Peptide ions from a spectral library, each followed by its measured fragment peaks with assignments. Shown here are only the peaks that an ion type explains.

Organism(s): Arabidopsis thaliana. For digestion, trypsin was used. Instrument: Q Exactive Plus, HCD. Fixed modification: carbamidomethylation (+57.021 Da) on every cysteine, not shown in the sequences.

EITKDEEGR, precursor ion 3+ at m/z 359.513
```text
102.056	27 <a1>
112.087	10 <imm(R-17)>
158.092	24 <y1-17>
175.119	75 <y1>
215.115	9 <y2-17>
215.139	26 <a2>
225.123	9 <b2-18>
232.141	68 <y2>
326.175	5 <b3-18>
343.173	13 <y3-18>
345.177	9 <int TKD>
361.183	32 <y3>
367.177	17 <y6^2+>
408.695	7 <y7-18^2+>
417.702	9 <y7^2+>
472.214	17 <y4-18>
490.224	30 <y4>
569.292	7 <b5-18>
587.241	13 <y5-18>
605.253	100 <y5>
```
Confidence in the match: 0.99

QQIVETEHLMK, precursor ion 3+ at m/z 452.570
```text
101.071	22 <a1>
102.055	46 <imm(E)>
104.053	16 <imm(M)>
110.072	100 <imm(H)>
129.102	66 <y1-18>
130.086	47 <y1-17>
147.113	52 <y1>
239.114	37 <b2-18>
240.097	27 <b2-17>
278.152	14 <y2>
352.198	28 <b3-18>
368.156	18 <int TEH>
391.238	14 <y3>
435.217	32 <y7-18^2+>
474.233	12 <b8-18^2+>
481.241	13 <int TEHL>
528.300	17 <y4>
758.387	15 <y6>
887.431	14 <y7>
```
Confidence in the match: 0.99

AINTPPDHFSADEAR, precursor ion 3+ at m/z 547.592
```text
102.055	14 <imm(E)>
110.072	37 <imm(H)>
112.087	8 <imm(R-17)>
120.081	100 <imm(F)>
157.133	55 <a2>
158.092	9 <y1-17>
175.119	52 <y1>
185.128	16 <b2>
246.155	15 <y2>
375.198	11 <y3>
572.759	11 <y10^2+>
621.280	28 <y11^2+>
648.292	13 <y6>
795.354	25 <y7>
828.397	8 <b8-18>
932.416	8 <y8>
1144.510	11 <y10>
```
Confidence in the match: 0.99

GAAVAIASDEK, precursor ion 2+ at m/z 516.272
```text
101.071	36 <a2>
102.055	26 <imm(E)>
129.066	63 <b2>
129.102	74 <y1-18>
130.086	32 <y1-17>
141.066	17 <int AS-18>
143.118	42 <int AV-28>
147.113	52 <y1>
157.134	17 <int AI-28>
159.076	26 <int AS>
171.113	22 <int AV>
185.129	21 <int AI>
200.103	100 <b3>
242.150	11 <int AAV>
258.145	32 <y2-18>
271.176	22 <a4>
276.155	38 <y2>
299.172	28 <b4>
342.215	7 <a5>
370.211	7 <b5>
391.181	12 <y3>
478.216	26 <y4>
549.251	42 <y5>
662.335	28 <y6>
733.372	48 <y7>
832.445	10 <y8>
```
Confidence in the match: 0.99